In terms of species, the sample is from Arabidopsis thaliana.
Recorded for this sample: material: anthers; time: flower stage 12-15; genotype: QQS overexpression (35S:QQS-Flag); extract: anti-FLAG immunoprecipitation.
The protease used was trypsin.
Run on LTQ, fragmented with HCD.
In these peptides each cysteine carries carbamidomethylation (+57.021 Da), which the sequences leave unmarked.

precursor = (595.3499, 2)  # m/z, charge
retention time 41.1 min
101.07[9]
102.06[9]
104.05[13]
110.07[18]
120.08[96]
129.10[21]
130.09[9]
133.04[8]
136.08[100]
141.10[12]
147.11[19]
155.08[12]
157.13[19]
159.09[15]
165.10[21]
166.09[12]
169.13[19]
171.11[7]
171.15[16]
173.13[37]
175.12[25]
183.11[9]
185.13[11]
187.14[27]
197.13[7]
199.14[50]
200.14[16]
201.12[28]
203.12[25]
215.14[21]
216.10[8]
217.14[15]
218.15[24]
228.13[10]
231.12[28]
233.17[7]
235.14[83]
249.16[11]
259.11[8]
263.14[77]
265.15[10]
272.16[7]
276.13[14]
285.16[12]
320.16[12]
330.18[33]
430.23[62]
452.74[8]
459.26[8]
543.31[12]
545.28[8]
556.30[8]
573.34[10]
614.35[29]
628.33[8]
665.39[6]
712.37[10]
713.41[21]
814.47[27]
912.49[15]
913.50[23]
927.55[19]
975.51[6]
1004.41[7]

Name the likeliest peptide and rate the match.
VYLTVALPDAK
Assignment confidence: fairly confident
Alternatives: -

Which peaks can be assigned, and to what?
136.08 = immonium Y, 235.14 = a2, 263.14 = b2, 430.23 = y4, 614.35 = y6, 201.12 = y2-NH3, 814.47 = y8, 218.15 = y2, 129.10 = y1-H2O, 147.11 = y1, 927.55 = y9, 200.14 = y2-H2O, 543.31 = y5, 130.09 = y1-NH3, 459.26 = b4-H2O, 272.16 = y5++